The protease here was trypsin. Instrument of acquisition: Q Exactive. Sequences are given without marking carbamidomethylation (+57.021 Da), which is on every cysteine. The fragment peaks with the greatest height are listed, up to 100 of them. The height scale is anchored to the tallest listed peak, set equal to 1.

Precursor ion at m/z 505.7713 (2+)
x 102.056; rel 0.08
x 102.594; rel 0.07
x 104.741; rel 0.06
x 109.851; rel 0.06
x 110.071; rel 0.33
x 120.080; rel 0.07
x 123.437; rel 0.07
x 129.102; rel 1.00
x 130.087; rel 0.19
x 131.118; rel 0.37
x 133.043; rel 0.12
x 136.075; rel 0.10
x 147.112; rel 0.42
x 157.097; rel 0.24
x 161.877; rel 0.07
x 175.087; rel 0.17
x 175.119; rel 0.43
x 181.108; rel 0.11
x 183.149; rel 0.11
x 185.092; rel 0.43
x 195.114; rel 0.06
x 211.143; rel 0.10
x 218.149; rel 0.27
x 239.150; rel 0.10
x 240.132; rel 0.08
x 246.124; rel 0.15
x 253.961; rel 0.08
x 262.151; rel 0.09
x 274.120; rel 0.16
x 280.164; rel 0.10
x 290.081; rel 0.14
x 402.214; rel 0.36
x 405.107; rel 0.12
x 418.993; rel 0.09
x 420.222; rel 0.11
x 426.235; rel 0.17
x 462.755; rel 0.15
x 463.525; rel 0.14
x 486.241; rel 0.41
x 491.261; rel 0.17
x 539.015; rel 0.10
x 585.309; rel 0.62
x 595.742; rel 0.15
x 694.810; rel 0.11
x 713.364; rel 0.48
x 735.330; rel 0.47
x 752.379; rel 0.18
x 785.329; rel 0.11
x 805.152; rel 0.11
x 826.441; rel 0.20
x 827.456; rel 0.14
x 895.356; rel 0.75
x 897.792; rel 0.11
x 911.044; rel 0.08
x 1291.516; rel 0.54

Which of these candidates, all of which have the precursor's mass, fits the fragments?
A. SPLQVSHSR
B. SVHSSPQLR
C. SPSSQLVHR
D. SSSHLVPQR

A = SPLQVSHSR.

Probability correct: 99%
Fragment annotation: y1 (175.12) | y2 (262.15) | y4 (486.24) | y5 (585.31) | y6 (713.36) | b2 (185.09) | b4 (426.24) | b3-H2O (280.16) | a2 (157.10) | immonium H (110.07)